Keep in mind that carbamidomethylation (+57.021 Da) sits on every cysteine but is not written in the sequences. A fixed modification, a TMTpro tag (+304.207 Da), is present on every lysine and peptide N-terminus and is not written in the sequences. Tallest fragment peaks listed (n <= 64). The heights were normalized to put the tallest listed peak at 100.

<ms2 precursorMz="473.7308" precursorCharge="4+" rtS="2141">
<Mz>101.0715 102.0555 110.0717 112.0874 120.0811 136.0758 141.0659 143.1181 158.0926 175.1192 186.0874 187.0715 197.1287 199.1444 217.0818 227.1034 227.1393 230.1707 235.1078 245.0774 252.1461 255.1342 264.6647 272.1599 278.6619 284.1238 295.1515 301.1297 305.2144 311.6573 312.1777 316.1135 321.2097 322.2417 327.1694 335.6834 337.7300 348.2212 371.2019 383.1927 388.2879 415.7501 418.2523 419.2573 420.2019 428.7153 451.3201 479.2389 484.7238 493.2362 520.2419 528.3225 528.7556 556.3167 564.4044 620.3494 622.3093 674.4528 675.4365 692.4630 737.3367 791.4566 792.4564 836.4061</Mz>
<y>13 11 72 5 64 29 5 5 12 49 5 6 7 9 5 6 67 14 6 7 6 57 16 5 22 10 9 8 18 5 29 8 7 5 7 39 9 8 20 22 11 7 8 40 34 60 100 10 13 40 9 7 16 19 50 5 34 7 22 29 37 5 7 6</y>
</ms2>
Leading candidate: NHNADEAVDFYHR, 99%
PTMs: only the fixed ones | Share of listed intensity explained: 58% | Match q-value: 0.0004 | Order not shown by the fragments: F10-Y11
Peak labels:
- 102.06: Imm-E
- 110.07: Imm-H
- 112.09: Imm-R-NH3
- 120.08: Imm-F
- 136.08: Imm-Y
- 158.09: y1-NH3
- 175.12: y1
- 186.09: internal-NA
- 187.07: internal-AD
- 217.08: internal-DE-CO
- 245.08: internal-DE
- 278.66: b2++
- 295.15: y2-NH3
- 301.13: internal-YH
- 305.21: tag ion
- 311.66: y4++
- 312.18: y2
- 316.11: internal-ADE
- 327.17: b3-NH3++
- 335.68: b3++
- 371.20: b4++
- 419.26: b1
- 420.20: b5-NH3++
- 428.72: b5++
- 484.72: b6-NH3++
- 493.24: b6++
- 520.24: b7-NH3++
- 528.32: a2
- 528.76: b7++
- 556.32: b2
- 622.31: y4
- 737.34: y5
- 836.41: y6

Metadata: The sample was taken from Arabidopsis thaliana. Digested with trypsin. The fragmentation method was HCD, and the measurements were made on Q Exactive HF.